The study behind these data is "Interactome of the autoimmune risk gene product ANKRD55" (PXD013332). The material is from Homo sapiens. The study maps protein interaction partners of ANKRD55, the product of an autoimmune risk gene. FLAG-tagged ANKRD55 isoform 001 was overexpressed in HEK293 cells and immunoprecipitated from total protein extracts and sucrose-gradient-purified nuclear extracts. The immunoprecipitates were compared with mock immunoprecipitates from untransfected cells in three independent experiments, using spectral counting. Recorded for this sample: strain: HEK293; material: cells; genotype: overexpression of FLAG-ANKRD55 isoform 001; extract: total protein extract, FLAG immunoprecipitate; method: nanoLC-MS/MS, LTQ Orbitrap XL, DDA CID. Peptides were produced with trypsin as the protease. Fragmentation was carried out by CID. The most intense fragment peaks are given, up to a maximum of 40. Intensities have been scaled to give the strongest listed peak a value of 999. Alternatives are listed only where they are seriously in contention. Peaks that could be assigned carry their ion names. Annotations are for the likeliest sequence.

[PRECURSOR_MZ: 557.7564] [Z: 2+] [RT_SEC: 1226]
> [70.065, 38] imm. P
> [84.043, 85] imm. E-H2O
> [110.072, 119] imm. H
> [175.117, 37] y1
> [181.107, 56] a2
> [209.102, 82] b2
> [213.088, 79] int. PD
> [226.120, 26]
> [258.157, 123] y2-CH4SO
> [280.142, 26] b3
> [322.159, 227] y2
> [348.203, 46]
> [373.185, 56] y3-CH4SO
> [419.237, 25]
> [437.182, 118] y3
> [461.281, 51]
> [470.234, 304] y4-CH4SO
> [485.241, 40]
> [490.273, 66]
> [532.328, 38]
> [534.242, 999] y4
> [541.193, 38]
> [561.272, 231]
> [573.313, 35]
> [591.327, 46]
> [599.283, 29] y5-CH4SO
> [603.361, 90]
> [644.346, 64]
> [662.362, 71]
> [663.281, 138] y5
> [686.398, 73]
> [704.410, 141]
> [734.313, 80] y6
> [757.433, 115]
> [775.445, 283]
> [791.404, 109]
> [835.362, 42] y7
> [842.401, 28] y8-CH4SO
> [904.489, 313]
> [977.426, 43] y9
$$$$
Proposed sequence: HAATAEPDM(ox)R
ID confidence: 99%
PTMs: oxidation on M9
Mass error: +9.8 ppm
Intensity explained: 59%
Bond coverage: 9 of 9
Organism: Homo sapiens
Specificity: one end was not made by the enzyme
Order not shown by the fragments: none